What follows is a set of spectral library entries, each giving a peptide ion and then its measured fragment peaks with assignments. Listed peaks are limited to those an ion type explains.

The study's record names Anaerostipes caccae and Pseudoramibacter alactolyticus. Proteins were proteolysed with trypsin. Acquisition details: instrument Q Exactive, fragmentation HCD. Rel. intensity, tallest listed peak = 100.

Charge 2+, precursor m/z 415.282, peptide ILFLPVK
70.066=8 immonium P
72.081=2 immonium V
84.081=3 immonium K-NH3
86.097=100 immonium L/I
120.081=11 immonium F
129.103=5 y(1)-H2O
130.087=3 y(1)-NH3
147.113=13 y(1)
169.134=6 PV-CO internal
197.129=7 PV internal
199.181=27 a(2)
211.145=1 LP internal
227.176=7 b(2)
233.165=4 LF-CO internal
246.181=2 y(2)
261.160=6 LF internal
325.224=1 y(3)-H2O
343.234=41 y(3)
358.213=2 FLP internal
374.243=2 b(3)
438.306=1 y(4)-H2O
456.320=5 y(4)
603.389=11 y(5)
716.472=6 y(6)
Est. probability: 0.99

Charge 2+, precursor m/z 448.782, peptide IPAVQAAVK
70.066=51 immonium P
72.081=12 immonium V
84.045=4 immonium Q-NH3
84.081=9 immonium K-NH3
86.097=100 immonium L/I
101.071=5 immonium Q
129.102=13 y(1)-H2O
130.086=5 y(1)-NH3
141.102=8 PA-CO internal
147.113=9 y(1)
169.097=14 PA internal
183.149=4 a(2)
211.144=4 b(2)
246.180=3 y(2)
268.164=2 PAV internal
370.208=4 AVQA internal
388.252=3 y(4)
392.240=31 y(8)^2
396.222=4 PAVQ internal
467.258=2 PAVQA internal
516.313=4 y(5)
538.294=3 PAVQAA internal
615.380=12 y(6)
686.420=16 y(7)
783.465=7 y(8)
Est. probability: 0.99

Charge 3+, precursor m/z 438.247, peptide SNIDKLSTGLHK
101.107=4 immonium K
110.071=92 immonium H
129.102=100 y(1)-H2O
130.086=19 y(1)-NH3
147.113=25 y(1)
174.087=13 a(2)
185.055=20 b(2)-NH3
200.139=12 NI-CO internal
201.123=6 LS internal
202.082=61 b(2)
228.135=5 NI internal
244.129=21 DK internal
251.151=5 LH internal
266.161=17 y(2)-H2O
278.166=6 y(5)^2
284.171=35 y(2)
357.211=11 IDK internal
413.165=8 b(4)-NH3
442.271=9 y(8)^2
454.278=21 y(4)
470.293=6 IDKL internal
490.777=5 y(9)-H2O^2
499.783=16 y(9)^2
537.312=4 y(5)-H2O
541.259=7 b(5)-NH3
555.325=26 y(5)
613.347=6 y(11)^2
624.341=9 y(6)-H2O
642.357=52 y(6)
654.338=4 b(6)-NH3
737.439=6 y(7)-H2O
755.441=35 y(7)
883.525=5 y(8)
998.555=5 y(9)
999.559=5 y(9) isotope
Est. probability: 0.99

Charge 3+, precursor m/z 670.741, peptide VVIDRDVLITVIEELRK
171.149=20 a(2)
173.128=11 TV-CO internal
199.144=20 b(2)
201.123=9 TV internal
264.171=6 y(4)-H2O^2
394.241=11 y(6)^2
416.297=14 y(3)
545.344=21 y(4)
553.832=16 b(10)-H2O^2
562.835=8 b(10)^2
674.385=66 y(5)
698.385=18 b(6)
787.469=85 y(6)
797.452=40 b(7)
882.542=12 a(8)
886.539=37 y(7)
906.534=33 y(15)^2
910.538=100 b(8)
987.583=72 y(8)
1023.628=31 b(9)
1100.672=19 y(9)
1124.678=20 b(10)
1223.737=10 b(11)
Est. probability: 0.99